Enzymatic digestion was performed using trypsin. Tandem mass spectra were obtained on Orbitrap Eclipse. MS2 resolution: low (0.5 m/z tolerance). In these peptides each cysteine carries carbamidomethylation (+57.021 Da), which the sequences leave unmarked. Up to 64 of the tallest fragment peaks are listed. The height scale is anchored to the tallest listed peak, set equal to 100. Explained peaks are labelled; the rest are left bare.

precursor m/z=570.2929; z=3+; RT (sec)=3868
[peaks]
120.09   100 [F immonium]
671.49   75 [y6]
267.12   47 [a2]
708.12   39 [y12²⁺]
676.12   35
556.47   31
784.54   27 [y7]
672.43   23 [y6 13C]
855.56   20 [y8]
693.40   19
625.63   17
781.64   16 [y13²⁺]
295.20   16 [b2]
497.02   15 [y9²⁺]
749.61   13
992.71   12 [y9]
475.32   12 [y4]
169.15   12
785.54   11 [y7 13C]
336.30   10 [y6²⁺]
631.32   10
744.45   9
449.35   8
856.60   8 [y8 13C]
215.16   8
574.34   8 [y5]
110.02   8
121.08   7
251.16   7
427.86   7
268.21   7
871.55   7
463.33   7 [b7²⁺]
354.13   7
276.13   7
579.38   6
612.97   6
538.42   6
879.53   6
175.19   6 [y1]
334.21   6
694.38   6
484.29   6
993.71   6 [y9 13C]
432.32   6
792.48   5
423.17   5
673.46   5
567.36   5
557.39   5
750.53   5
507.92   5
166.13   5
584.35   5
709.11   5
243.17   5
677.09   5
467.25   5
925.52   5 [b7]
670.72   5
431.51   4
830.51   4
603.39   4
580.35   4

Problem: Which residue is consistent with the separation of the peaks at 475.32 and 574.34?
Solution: Observed difference: 99.02. Matching residue: valine (V). Residue mass: 99.07.

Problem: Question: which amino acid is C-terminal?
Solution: Arginine, symbol R.

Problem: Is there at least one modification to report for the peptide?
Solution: Yes. To report: oxidation on M5.

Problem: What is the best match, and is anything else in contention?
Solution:
1. FFFQM[+15.9949]HALPVNSVR, 99%

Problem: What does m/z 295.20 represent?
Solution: Peak at m/z 295.20, assigned b2: the first 2 residues (FF), charge 1+.

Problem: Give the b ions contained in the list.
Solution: b2 and b7.